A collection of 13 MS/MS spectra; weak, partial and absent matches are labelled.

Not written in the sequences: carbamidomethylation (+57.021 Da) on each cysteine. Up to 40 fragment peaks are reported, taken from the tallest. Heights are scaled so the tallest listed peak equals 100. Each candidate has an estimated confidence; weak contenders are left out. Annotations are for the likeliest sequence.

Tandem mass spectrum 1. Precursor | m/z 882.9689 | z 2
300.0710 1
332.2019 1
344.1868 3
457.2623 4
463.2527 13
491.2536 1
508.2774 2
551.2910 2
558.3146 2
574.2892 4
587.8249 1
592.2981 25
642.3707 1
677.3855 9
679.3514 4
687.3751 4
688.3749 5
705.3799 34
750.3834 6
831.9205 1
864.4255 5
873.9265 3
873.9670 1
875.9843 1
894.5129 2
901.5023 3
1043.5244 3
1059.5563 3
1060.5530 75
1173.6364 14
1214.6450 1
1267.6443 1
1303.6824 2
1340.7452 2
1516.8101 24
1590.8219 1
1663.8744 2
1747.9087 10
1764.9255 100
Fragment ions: {"int. K[hydroxyisobutyryl]EL": 457.2623, "b3": 463.2527, "b8++": 508.2774, "y4": 551.2910, "b4-H2O": 574.2892, "b4": 592.2981, "a5": 677.3855, "y5": 679.3514, "b5-H2O": 687.3751, "b5": 705.3799, "y6": 750.3834, "y7": 864.4255, "p-H2O++": 873.9670, "b7": 901.5023, "y9-NH3": 1043.5244, "y9": 1060.5530, "y10": 1173.6364, "b10": 1214.6450, "y12": 1516.8101, "b13": 1590.8219, "y13": 1663.8744, "p": 1764.9255}
Proposed sequence: TFK[hydroxyisobutyryl]ELPVNAQNYVR
Conf.: 90%

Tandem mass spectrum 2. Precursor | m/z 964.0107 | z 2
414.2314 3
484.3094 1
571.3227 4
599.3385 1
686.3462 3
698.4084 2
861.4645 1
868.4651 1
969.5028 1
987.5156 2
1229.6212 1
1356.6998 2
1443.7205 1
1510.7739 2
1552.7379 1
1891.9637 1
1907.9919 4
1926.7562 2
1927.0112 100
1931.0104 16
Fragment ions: {"b5": 484.3094, "y5": 571.3227, "b6": 599.3385, "y6": 686.3462, "b7": 698.4084, "y8-H2O": 969.5028, "y8": 987.5156, "y10": 1229.6212, "b12": 1356.6998, "y12": 1443.7205, "p": 1927.0112}
Proposed sequence: IGSLIDVNQSK[hydroxyisobutyryl]DPEGLR
Conf.: 40%

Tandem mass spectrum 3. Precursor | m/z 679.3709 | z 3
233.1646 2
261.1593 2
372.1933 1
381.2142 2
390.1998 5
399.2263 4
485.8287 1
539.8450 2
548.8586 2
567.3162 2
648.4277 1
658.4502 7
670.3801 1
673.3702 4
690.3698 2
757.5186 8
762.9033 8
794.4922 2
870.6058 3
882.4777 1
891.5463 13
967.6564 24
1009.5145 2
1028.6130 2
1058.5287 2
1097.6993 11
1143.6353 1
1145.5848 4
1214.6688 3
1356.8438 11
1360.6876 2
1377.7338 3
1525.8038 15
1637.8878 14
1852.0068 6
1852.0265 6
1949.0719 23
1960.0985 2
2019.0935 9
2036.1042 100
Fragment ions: {"b3-H2O": 381.2142, "b3": 399.2263, "p-H2O+++": 673.3702, "y12++": 762.9033, "y6": 794.4922, "y7": 891.5463, "y8": 1028.6130, "y9": 1143.6353, "y10": 1214.6688, "y11": 1377.7338, "y13": 1637.8878, "y14": 1852.0068, "y15": 1949.0719, "p": 2036.1042}
Proposed sequence: SPK[hydroxyisobutyryl]LFYADHPFIFLVR
Conf.: 90%

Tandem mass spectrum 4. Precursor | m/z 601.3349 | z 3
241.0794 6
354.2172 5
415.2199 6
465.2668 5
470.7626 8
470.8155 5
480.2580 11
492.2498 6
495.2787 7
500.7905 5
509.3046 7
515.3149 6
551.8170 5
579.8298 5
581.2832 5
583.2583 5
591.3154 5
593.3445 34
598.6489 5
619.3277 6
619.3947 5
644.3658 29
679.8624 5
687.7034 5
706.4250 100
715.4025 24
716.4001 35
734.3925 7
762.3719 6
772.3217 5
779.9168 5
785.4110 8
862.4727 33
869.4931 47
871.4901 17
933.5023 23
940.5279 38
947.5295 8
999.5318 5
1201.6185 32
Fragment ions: {"b8++": 470.7626, "b4": 480.2580, "y5": 515.3149, "b10++": 579.8298, "b5": 593.3445, "y6": 644.3658, "b12++": 679.8624, "b6": 706.4250, "y7": 715.4025, "b14++": 779.9168, "y8": 862.4727, "b7": 869.4931, "y9": 933.5023, "b8": 940.5279}
Proposed sequence: HGAK[hydroxyisobutyryl]LLYAFAEATVPK
Conf.: 85%

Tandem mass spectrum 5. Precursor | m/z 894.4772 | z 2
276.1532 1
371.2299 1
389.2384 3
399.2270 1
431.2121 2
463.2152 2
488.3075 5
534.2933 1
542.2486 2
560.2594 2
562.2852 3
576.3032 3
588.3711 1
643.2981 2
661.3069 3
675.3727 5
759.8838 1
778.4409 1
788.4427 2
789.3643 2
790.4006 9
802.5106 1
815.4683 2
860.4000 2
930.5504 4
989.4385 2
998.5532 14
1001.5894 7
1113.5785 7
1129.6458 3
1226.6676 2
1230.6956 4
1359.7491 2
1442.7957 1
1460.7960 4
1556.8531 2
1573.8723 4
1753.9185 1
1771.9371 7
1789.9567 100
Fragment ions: {"a4": 371.2299, "b4": 399.2270, "a5": 534.2933, "b5": 562.2852, "y4": 588.3711, "b6": 675.3727, "y12++": 759.8838, "b7": 790.4006, "y8": 998.5532, "y9": 1113.5785, "y10": 1226.6676}
Proposed sequence: VAVEYLDPSPEVQK[hydroxyisobutyryl]K
Conf.: 25%
Alternatives: VAVEYLDPSPEVQKK[hydroxyisobutyryl] (confidence 15%)
The site of the modification is ambiguous.

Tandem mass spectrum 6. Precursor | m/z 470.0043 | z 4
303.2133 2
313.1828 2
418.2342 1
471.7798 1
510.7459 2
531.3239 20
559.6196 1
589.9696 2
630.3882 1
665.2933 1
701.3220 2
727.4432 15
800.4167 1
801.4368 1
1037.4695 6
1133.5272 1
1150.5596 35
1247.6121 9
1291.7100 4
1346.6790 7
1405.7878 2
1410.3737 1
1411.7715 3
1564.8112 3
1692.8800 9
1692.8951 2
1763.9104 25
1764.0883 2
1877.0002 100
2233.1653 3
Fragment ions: {"y2": 303.2133, "b3": 313.1828, "y3": 418.2342, "y4": 531.3239, "y5": 630.3882, "y6": 727.4432, "b6": 801.4368, "b9-NH3": 1133.5272, "b9": 1150.5596, "b10": 1247.6121, "b11": 1346.6790, "y12": 1564.8112, "y13": 1692.8800, "y14": 1763.9104, "p": 1877.0002}
Proposed sequence: IAQHHK[hydroxyisobutyryl]SFDPVLDKR
Conf.: 85%

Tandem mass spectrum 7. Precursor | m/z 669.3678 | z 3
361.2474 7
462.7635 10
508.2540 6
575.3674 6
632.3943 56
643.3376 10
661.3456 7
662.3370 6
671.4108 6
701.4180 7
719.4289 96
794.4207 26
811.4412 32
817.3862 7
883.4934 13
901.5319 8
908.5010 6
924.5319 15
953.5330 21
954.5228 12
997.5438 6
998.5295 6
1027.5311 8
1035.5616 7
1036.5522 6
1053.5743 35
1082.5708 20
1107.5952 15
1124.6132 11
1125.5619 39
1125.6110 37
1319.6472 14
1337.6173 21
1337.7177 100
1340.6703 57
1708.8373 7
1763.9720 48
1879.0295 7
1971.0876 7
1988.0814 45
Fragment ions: {"y2": 361.2474, "b8++": 462.7635, "y4": 575.3674, "y5": 632.3943, "y6-H2O": 701.4180, "y6": 719.4289, "b7-NH3": 794.4207, "b7": 811.4412, "b8": 924.5319, "y8": 953.5330, "b9-H2O": 1035.5616, "b9-NH3": 1036.5522, "b9": 1053.5743, "y9": 1082.5708, "b10-NH3": 1107.5952, "b10": 1124.6132}
Proposed sequence: QLYHLGVIEAYSGLTK[hydroxyisobutyryl]K
Conf.: 90%

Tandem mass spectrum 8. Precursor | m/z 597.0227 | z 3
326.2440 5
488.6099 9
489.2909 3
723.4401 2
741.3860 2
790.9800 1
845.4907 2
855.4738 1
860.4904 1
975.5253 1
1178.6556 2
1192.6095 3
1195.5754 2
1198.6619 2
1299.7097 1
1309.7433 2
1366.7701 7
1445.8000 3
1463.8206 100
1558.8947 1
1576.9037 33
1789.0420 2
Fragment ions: {"b3": 326.2440, "y13+++": 488.6099, "int. PGLQK[hydroxyisobutyryl]L": 723.4401, "y7": 741.3860, "y15++": 845.4907, "y10-H2O": 1178.6556, "y11": 1309.7433, "y12": 1366.7701, "y13-H2O": 1445.8000, "y13": 1463.8206, "y14-H2O": 1558.8947, "y14": 1576.9037}
Proposed sequence: VLLPGLQK[hydroxyisobutyryl]LHDALSAK
Conf.: 40%

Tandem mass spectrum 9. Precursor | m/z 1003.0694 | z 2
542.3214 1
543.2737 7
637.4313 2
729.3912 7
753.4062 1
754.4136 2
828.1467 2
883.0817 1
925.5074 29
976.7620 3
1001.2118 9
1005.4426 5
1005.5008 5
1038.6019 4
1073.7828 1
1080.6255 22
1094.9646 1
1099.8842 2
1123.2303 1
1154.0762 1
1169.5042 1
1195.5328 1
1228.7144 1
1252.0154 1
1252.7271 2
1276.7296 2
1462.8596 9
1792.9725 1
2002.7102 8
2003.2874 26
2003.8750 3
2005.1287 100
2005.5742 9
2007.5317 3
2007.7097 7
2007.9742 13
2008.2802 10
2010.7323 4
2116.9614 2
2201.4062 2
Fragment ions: {"b6": 543.2737, "y7": 729.3912, "b8": 753.4062, "y9": 925.5074, "y10": 1038.6019, "b10": 1080.6255, "y11": 1252.7271, "b12": 1276.7296, "y13": 1462.8596, "y17": 1792.9725, "p": 2005.1287}
Proposed sequence: VLDSGAPIK[hydroxyisobutyryl]IPVGPETLGR
Conf.: 40%

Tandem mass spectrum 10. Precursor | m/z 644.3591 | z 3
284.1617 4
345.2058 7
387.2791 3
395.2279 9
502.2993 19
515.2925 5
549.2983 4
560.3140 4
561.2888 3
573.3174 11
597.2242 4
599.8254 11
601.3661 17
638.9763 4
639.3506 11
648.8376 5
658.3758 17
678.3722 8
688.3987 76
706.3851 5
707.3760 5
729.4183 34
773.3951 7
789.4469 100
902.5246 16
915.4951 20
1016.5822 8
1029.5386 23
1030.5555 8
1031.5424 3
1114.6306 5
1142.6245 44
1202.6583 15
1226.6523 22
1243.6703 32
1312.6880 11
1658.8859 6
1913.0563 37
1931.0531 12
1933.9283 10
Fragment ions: {"y7++": 395.2279, "y4": 502.2993, "y5": 601.3661, "b5": 658.3758, "y12-NH3++": 678.3722, "y6": 688.3987, "b12-H2O++": 706.3851, "b6": 729.4183, "y7": 789.4469, "y8": 902.5246, "b7": 915.4951, "y9": 1016.5822, "b8": 1029.5386, "a9": 1114.6306, "b9": 1142.6245, "y10": 1202.6583, "b10-NH3": 1226.6523, "b10": 1243.6703, "b11-H2O": 1312.6880, "p": 1931.0531}
Proposed sequence: KSK[hydroxyisobutyryl]EVAWNLTSVDLVR
Conf.: 50%
Alternatives: K[hydroxyisobutyryl]SKEVAWNLTSVDLVR (confidence 35%)
The site of the modification is ambiguous.

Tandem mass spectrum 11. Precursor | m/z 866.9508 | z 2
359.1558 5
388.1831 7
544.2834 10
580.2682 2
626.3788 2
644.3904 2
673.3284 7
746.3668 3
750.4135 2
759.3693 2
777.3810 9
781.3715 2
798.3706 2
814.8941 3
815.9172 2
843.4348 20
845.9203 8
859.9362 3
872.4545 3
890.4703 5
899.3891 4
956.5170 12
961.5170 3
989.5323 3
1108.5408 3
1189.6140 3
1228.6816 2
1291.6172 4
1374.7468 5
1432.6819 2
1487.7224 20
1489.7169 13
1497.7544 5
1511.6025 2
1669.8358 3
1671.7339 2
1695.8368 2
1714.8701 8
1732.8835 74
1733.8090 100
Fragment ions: {"b4": 359.1558, "y4": 388.1831, "y5": 544.2834, "y6": 673.3284, "b7-H2O": 759.3693, "b7": 777.3810, "y8": 843.4348, "b8-H2O": 872.4545, "b8": 890.4703, "y9": 956.5170, "b9": 989.5323, "b11": 1189.6140, "y12": 1374.7468, "p": 1732.8835}
Proposed sequence: SAEAFGK[hydroxyisobutyryl]IVAERPGTN
Conf.: 40%

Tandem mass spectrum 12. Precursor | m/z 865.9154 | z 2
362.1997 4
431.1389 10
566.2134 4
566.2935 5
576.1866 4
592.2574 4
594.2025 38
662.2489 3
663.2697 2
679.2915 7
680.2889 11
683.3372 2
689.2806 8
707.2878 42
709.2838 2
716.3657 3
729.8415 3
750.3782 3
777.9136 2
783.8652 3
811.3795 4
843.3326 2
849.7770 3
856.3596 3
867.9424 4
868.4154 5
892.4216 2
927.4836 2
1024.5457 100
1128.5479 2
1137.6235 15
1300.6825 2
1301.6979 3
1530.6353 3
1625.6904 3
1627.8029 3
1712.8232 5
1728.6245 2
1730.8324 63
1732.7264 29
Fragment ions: {"b4": 431.1389, "y5": 566.2935, "b5-H2O": 576.1866, "b5": 594.2025, "a6": 679.2915, "b6-H2O": 689.2806, "b6": 707.2878, "int. PFK[hydroxyisobutyryl]QY": 750.3782, "b13-H2O++": 783.8652, "y7": 927.4836, "y8": 1024.5457, "y9": 1137.6235, "y10": 1300.6825}
Proposed sequence: DGEEYIPFK[hydroxyisobutyryl]QYAGK
Conf.: 40%

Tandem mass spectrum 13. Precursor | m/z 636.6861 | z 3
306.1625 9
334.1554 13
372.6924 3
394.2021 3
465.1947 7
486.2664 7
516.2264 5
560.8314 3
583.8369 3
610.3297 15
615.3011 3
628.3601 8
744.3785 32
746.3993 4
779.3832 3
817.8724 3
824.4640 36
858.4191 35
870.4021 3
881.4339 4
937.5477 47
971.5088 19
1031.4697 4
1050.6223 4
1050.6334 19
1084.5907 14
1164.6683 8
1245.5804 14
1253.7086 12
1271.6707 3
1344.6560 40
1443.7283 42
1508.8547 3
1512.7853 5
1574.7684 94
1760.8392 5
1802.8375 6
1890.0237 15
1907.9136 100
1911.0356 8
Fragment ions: {"y6++": 372.6924, "b5": 610.3297, "y6": 744.3785, "b6": 824.4640, "y7": 858.4191, "b7": 937.5477, "y8": 971.5088, "b8": 1050.6334, "y9": 1084.5907, "b9": 1164.6683, "y12": 1508.8547}
Proposed sequence: RDQPLK[hydroxyisobutyryl]ILNPEEIEK
Conf.: 40%

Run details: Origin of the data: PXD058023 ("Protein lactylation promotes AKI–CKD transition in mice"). Sample: Mus musculus. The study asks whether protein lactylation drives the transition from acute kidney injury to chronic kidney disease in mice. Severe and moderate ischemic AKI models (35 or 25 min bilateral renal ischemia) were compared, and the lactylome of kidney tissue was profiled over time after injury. Proteins were digested with trypsin. Analysis was carried out on timsTOF Pro. The peak lists were processed by MaxQuant, which moves fragments of known charge to their 1+ m/z.